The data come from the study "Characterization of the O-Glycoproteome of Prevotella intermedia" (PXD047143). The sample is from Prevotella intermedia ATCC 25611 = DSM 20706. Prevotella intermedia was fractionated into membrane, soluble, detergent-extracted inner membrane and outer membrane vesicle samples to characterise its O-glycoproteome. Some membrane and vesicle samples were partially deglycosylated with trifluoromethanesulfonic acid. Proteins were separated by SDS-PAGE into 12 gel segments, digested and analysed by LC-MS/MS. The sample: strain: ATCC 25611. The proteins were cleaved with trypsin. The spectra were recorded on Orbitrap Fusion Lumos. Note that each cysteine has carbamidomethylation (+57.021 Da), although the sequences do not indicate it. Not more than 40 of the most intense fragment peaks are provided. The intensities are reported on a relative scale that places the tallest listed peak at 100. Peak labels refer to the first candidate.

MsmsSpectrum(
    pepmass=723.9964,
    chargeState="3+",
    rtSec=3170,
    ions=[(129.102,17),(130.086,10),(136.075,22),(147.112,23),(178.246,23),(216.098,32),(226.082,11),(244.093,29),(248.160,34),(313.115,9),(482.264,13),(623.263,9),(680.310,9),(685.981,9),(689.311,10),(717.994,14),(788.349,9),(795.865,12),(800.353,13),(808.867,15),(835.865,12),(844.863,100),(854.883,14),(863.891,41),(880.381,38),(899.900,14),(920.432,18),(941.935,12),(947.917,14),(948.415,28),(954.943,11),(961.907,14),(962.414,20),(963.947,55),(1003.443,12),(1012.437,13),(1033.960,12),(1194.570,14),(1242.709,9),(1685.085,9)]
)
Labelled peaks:
147.112: y1 +K
248.160: y2 +T
482.264: y4 +AY
863.891: y17²⁺
920.432: y18²⁺ +L
963.947: y19²⁺ +S
685.981: y20³⁺ +E
244.093: b2 +NE
129.102: y1-H2O
130.086: y1-NH3
854.883: y17-H2O²⁺
954.943: y19-H2O²⁺
226.082: b2-H2O
313.115: b3-H2O
216.098: a2
717.994: p-H2O³⁺
136.075: imm Y
Plausible peptides:
* NESLGALINYAGGFAGDAYTK + a calcium ion in place of two protons (+37.947 Da) (site open) (possible)
Precursor neutral mass: 2168.967 Da